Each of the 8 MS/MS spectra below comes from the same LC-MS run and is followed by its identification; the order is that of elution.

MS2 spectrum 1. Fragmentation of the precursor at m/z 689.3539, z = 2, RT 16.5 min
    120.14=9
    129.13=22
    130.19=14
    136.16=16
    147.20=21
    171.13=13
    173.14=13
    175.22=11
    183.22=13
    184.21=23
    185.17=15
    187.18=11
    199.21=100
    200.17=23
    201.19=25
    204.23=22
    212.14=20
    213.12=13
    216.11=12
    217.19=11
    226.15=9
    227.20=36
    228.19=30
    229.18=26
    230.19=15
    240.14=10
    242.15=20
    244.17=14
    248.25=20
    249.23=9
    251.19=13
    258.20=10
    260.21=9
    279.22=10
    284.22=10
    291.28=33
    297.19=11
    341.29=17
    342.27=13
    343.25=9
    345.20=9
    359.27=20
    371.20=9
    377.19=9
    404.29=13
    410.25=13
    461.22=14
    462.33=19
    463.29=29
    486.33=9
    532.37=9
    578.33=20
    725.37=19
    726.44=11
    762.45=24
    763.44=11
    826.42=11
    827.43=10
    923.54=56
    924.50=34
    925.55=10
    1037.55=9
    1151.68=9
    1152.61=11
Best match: LINNPTFDSQTK (very strong)
Bond coverage: 9 of 11
Protein: DNA topoisomerase 2 (LOC724215, A0A7M7L0L6)
Order not fixed by the main ion series: S9-Q10
Identified fragments:
- y1, 147.20
- y2, 248.25
- y4, 463.29
- y5, 578.33
- y6, 725.37
- y7, 826.42
- y8, 923.54
- y8^2, 462.33
- y9, 1037.55
- y10, 1151.68
- b2, 227.20
- b3, 341.29
- y1-H2O, 129.13
- y3-NH3, 359.27
- a2, 199.21
- Imm-F, 120.14
- y6+i, 726.44
- y8+i, 924.50

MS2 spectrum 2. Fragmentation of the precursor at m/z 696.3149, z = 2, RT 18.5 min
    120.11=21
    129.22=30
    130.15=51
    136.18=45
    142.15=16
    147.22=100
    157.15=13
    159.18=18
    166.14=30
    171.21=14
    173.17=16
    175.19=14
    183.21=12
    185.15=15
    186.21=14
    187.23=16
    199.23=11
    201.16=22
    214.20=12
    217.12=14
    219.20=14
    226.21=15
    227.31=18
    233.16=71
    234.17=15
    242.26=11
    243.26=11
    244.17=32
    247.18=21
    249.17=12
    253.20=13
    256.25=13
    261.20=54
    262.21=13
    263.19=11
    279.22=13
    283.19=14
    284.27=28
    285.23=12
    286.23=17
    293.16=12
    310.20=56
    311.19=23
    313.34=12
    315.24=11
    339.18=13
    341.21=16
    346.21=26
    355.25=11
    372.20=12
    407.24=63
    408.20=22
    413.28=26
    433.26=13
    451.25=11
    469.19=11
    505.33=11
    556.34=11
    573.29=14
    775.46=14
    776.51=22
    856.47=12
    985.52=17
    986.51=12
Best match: KNENSPWEPYQ (very strong)
Bond coverage: 7 of 10
Protein: Laminin subunit gamma-1 (LOC409474, A0A7M7MQZ9)
Order not fixed by the main ion series: K1-N2, N4-S5, P6-W7
Identified fragments:
- y1, 147.22
- y2, 310.20
- y3, 407.24
- b2, 243.26
- b3, 372.20
- b5, 573.29
- b7, 856.47
- b8, 985.52
- y1-H2O, 129.22
- y1-NH3, 130.15
- y2-NH3, 293.16
- b2-NH3, 226.21
- b3-NH3, 355.25
- b4-NH3, 469.19
- b5-NH3, 556.34
- Imm-Y, 136.18
- Imm-W, 159.18
- y3+i, 408.20
- b8+i, 986.51

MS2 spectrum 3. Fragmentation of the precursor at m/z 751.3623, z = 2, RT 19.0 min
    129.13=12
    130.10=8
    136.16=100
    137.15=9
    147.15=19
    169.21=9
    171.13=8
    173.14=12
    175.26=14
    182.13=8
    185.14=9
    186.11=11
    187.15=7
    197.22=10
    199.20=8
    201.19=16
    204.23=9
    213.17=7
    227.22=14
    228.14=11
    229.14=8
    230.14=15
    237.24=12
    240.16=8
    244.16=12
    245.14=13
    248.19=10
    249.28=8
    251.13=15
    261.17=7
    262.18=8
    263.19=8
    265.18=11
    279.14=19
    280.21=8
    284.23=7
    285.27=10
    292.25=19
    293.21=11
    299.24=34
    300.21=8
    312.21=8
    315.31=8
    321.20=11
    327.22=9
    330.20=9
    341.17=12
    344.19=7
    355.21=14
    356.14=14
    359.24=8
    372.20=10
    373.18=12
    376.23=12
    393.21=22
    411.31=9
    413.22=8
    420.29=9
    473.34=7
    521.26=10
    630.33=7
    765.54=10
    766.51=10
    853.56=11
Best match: DYATPTSNYIQTK (strong)
Bond coverage: 6 of 12
Order not fixed by the main ion series: D1-Y2, A3-T6, N8-I10
Identified fragments:
- y1, 147.15
- y2, 248.19
- y3, 376.23
- y6, 766.51
- y7, 853.56
- b2, 279.14
- y1-H2O, 129.13
- y2-H2O, 230.14
- y3-NH3, 359.24
- b2-H2O, 261.17
- a2, 251.13
- Imm-Y, 136.16

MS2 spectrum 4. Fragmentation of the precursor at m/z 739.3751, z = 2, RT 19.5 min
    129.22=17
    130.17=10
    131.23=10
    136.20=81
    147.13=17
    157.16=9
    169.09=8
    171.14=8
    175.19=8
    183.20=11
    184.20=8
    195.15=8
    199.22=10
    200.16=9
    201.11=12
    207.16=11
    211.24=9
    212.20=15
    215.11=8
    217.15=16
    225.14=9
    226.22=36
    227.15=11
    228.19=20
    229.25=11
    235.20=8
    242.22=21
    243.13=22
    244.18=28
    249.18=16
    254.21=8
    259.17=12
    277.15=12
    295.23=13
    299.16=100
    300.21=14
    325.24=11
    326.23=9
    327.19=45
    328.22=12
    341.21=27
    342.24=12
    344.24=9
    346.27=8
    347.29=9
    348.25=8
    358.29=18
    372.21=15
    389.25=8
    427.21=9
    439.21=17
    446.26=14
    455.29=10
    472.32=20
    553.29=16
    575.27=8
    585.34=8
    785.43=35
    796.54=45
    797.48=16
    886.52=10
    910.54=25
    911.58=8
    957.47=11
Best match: YYIQNPNINNPK (very strong)
Bond coverage: 8 of 11
Protein: NADH dehydrogenase [ubiquinone] iron-sulfur protein 4, mitochondrial (727599, A0A7M7G3F2)
Order not fixed by the main ion series: I3-Q4, P6-N7
Identified fragments:
- y1, 147.13
- y2, 244.18
- y3, 358.29
- y4, 472.32
- y5, 585.34
- y7, 796.54
- y8, 910.54
- b2, 327.19
- y1-H2O, 129.22
- y2-H2O, 226.22
- y3-NH3, 341.21
- y4-NH3, 455.29
- a2, 299.16
- y7+i, 797.48
- y8+i, 911.58

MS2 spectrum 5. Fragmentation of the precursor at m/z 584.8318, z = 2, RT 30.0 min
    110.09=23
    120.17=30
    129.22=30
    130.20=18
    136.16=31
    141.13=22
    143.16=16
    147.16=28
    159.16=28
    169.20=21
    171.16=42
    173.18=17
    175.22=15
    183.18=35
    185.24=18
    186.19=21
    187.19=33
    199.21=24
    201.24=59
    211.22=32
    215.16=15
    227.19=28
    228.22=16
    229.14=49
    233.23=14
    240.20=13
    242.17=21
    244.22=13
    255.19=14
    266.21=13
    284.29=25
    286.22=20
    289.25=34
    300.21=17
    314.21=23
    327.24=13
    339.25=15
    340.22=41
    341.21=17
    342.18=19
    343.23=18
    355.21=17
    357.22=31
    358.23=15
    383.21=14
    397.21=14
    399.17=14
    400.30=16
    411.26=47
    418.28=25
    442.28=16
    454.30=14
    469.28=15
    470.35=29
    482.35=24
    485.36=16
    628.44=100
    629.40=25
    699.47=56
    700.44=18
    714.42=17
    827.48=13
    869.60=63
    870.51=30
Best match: ADIGLAPLEAAK (very strong)
Bond coverage: 8 of 11
Protein: Phosphate carrier protein, mitochondrial (PiC, A0A7M7R8K0)
Order not fixed by the main ion series: A1-D2, P7-L8
Identified fragments:
- y1, 147.16
- y3, 289.25
- y4, 418.28
- y6, 628.44
- y7, 699.47
- y9, 869.60
- b2, 187.19
- b3, 300.21
- b4, 357.22
- b5, 470.35
- y4-H2O, 400.30
- b2-H2O, 169.20
- b4-H2O, 339.25
- a2, 159.16
- a5, 442.28
- y6+i, 629.40
- y7+i, 700.44
- y9+i, 870.51

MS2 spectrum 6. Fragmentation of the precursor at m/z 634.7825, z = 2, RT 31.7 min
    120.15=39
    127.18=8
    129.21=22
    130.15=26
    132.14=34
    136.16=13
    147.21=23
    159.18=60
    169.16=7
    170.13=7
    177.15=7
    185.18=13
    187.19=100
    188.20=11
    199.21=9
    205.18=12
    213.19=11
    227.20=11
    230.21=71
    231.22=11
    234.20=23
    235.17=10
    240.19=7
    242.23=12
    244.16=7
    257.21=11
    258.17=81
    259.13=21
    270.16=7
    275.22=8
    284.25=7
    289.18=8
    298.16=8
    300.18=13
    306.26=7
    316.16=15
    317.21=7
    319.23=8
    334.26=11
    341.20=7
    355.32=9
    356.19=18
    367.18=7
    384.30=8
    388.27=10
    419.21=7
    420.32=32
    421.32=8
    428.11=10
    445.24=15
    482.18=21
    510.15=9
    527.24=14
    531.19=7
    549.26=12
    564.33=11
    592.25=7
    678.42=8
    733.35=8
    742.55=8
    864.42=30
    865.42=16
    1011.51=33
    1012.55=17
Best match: AWFGEEEWSK (very strong)
Bond coverage: 7 of 9
Protein: Cyclin-Q (412342, A0A7M7G954)
Order not fixed by the main ion series: A1-W2, G4-E5
Identified fragments:
- y1, 147.21
- y2, 234.20
- y3, 420.32
- y4, 549.26
- y5, 678.42
- y7, 864.42
- y8, 1011.51
- b2, 258.17
- y1-H2O, 129.21
- y1-NH3, 130.15
- b2-H2O, 240.19
- a2, 230.21
- Imm-F, 120.15
- Imm-W, 159.18
- y3+i, 421.32
- y7+i, 865.42
- y8+i, 1012.55

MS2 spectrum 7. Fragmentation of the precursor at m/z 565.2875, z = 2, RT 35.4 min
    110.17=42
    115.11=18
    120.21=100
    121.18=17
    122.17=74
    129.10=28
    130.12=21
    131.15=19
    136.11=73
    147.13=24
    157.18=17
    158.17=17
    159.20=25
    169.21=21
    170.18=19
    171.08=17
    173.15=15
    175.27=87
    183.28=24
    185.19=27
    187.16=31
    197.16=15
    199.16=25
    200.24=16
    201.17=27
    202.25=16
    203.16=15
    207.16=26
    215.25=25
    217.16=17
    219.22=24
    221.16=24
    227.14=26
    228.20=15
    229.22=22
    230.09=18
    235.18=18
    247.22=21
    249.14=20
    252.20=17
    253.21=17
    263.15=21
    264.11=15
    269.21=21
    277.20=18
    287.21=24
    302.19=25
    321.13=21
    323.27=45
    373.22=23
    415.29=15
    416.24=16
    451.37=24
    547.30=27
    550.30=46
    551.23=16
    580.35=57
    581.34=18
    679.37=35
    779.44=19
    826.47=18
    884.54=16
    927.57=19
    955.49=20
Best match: DFFVAVFER (strong)
Bond coverage: 5 of 8
Protein: Probable 28S rRNA (Cytosine-C(5))-methyltransferase (410262, A0A7M7R4C1)
Order not fixed by the main ion series: D1-F2, F3-A5
Identified fragments:
- y1, 175.27
- y3, 451.37
- y4, 550.30
- b2, 263.15
- b5, 580.35
- b6, 679.37
- b7, 826.47
- b8, 955.49
- y1-H2O, 157.18
- y1-NH3, 158.17
- y2-NH3, 287.21
- a2, 235.18
- Imm-F, 120.21
- y4+i, 551.23
- b5+i, 581.34

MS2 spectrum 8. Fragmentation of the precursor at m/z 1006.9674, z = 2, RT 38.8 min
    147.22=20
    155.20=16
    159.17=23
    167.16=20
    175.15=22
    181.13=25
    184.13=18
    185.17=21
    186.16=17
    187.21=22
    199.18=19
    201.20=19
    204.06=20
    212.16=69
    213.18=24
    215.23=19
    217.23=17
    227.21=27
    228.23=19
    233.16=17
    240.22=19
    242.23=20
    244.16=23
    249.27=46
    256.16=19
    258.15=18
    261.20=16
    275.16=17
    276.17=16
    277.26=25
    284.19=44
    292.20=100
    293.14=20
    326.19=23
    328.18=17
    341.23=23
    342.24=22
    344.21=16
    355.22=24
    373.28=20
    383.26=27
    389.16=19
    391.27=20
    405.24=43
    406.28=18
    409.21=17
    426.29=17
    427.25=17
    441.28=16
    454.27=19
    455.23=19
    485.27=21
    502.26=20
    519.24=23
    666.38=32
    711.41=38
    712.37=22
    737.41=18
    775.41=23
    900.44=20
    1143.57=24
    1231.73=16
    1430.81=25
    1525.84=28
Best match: YLPNPGEVENYAFQEDK (very strong)
Bond coverage: 9 of 16
Protein: Elongation factor G, mitochondrial (411351, A0A7M7H4H6)
Order not fixed by the main ion series: Y1-L2, P3-N4, P5-V8, E9-N10, E15-D16
Identified fragments:
- y1, 147.22
- y3, 391.27
- y4, 519.24
- y5, 666.38
- y6, 737.41
- y7, 900.44
- y9, 1143.57
- y13, 1525.84
- b2, 277.26
- y2-H2O, 244.16
- y3-H2O, 373.28
- y4-NH3, 502.26
- a2, 249.27

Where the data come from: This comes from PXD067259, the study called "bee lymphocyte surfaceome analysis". The biological material was derived from Apis mellifera. The sample: material: hemocytes; extract: cell-surface tryptic shaving peptides. The protein sample was treated with trypsin for digestion. Peptides were fragmented with HCD and the spectra were recorded on Orbitrap Exploris 240. Fragments were measured at unit resolution, so match them within 0.5 m/z.